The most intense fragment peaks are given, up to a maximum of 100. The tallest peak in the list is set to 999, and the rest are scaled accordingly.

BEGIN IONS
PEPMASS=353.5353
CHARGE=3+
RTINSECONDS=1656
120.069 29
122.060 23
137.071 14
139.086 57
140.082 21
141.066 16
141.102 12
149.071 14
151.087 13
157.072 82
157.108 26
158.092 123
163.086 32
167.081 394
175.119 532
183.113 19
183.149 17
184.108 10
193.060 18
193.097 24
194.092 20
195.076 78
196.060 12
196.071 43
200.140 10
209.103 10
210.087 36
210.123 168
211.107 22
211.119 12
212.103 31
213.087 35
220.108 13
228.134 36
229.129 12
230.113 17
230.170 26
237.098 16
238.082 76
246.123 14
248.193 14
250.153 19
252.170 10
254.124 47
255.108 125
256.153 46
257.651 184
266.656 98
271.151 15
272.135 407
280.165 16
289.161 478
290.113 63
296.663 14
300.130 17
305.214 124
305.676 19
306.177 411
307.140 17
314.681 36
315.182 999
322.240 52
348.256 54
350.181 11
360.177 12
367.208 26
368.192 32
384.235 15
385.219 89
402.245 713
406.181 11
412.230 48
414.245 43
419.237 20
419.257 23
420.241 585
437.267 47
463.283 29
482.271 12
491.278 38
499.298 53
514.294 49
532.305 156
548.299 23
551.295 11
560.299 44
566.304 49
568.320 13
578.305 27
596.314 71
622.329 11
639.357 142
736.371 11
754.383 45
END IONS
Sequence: [TMTpro]-DAS[Dehydrated]PINR
Posterior probability: 90%
PTMs: a TMTpro tag on the N-terminus and dehydration on S3 | Monoisotopic mass: 1057.5841 Da | Explained intensity: 53% | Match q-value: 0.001 | Protein: Serine/threonine-protein kinase PRP4 homolog (PRP4K, Q13523) | Protein's organism: Homo sapiens | Neutral mass: 1057.584 Da
Peak annotations: 139.086 -> internal S[Dehydrated]P-CO, 141.066 -> internal AS[Dehydrated], 149.071 -> internal S[Dehydrated]P-H2O, 157.108 -> y1-H2O, 158.092 -> y1-NH3, 167.081 -> internal S[Dehydrated]P, 175.119 -> y1, 200.140 -> internal IN-CO, 228.134 -> internal IN, 250.153 -> y4++, 271.151 -> y2-H2O, 272.135 -> y2-NH3, 280.165 -> internal S[Dehydrated]PI, 289.161 -> y2, 305.214 -> whole tag, 384.235 -> y3-H2O, 385.219 -> y3-NH3, 402.245 -> y3, 420.241 -> b1, 463.283 -> a2, 482.271 -> y4-NH3, 491.278 -> b2, 499.298 -> y4, 532.305 -> a3, 551.295 -> y5-NH3, 560.299 -> b3, 568.320 -> y5, 622.329 -> y6-NH3, 639.357 -> y6

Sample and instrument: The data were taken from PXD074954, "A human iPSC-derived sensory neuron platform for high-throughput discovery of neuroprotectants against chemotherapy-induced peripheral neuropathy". Sample organism: Homo sapiens. SDS lysis, reduction/alkylation, methanol/chloroform precipitation, Lys-C/trypsin digestion, Fe-NTA phosphopeptide enrichment, TMTpro 18plex labelling, high-pH reversed-phase fractionation into 24 fractions, LC-MS/MS on Orbitrap Ascend. Experimental condition: run type: fraction series; extract: Fe-NTA phosphopeptide enrichment; fraction: 7. Cleavage enzyme: trypsin. Recorded with HCD fragmentation (instrument: Orbitrap Ascend).